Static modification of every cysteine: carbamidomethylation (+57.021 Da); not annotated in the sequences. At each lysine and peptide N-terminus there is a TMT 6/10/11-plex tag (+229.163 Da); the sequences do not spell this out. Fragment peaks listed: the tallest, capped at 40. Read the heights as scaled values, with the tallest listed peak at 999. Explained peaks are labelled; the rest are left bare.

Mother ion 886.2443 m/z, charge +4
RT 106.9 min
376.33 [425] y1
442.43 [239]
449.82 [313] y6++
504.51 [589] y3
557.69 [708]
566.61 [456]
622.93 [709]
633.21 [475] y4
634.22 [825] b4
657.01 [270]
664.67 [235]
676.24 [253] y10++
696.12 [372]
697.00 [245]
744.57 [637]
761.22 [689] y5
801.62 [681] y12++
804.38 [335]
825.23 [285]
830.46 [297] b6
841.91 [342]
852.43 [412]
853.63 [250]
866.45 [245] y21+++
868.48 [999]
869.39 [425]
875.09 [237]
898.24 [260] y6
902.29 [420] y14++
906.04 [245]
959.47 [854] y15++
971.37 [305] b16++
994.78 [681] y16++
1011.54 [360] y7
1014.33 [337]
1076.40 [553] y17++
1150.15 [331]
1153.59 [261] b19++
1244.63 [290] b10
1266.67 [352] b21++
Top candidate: M(+15.99)LGSPVDSVLFYAITTLHNLLLHQEGAK
P(correct): 0.99
Modified residues: oxidation on M1
Chemical formula: C156[13C]8H263N37[15N]2O45S
Intensity explained: 53%
Taxon: Homo sapiens
Precursor neutral mass: 3540.948 Da
Stretches of unproven order: M1-S4, P5-V6, S8-L10, L17-H18, G26-A27

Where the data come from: The biological source of the sample is Homo sapiens. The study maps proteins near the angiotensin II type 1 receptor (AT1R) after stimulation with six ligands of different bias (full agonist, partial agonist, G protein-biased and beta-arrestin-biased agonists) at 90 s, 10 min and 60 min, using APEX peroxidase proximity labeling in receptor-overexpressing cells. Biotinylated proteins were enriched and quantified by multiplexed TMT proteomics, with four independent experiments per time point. Recorded for this sample: material: cells (streptavidin-enriched proximity-labeled proteins); genotype: doxycycline-inducible AT1R-APEX overexpression; extract: biotin-streptavidin enrichment; method: TMT multiplexed labeling, Orbitrap. The digest was prepared with trypsin. The method of fragmentation was CID. Fragment m/z values are accurate only to about 0.5.